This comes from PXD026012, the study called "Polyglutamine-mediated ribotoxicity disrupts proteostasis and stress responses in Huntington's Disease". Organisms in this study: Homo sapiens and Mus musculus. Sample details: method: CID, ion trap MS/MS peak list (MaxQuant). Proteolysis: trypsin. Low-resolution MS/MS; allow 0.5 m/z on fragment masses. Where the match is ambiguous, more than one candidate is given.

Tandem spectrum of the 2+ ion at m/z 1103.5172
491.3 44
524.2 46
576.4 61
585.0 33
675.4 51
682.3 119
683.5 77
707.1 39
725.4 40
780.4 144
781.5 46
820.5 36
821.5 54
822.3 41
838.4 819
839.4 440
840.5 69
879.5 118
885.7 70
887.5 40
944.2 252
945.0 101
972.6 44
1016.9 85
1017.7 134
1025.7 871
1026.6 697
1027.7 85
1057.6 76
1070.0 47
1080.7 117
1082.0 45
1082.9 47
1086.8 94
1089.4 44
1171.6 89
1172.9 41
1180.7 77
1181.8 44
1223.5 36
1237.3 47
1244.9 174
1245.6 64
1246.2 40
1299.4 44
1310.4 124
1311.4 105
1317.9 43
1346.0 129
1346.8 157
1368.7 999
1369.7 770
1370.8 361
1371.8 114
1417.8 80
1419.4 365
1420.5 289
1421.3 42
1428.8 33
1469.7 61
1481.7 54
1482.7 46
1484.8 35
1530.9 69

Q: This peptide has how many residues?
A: Residues: 19.

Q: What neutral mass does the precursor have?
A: First m/z − 1.00728, then × 2: 2205.020 Da.

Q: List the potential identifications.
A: (+43.01)-IYFGSNIPNMFVDSSC(+57.02)ALK (confidence 90%)

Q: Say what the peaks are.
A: 491.3: y4; 780.4: y7; 879.5: y8; 1368.7: y12; 1481.7: y13; 944.2: y17(2+); 1025.7: y18(2+); 524.2: b4; 725.4: b6; 838.4: b7; 1180.7: b10; 820.5: b7-H2O; 821.5: b7-NH3; 781.5: y7 iso1; 839.4: b7 iso1; 1181.8: b10 iso1; 1369.7: y12 iso1; 1482.7: y13 iso1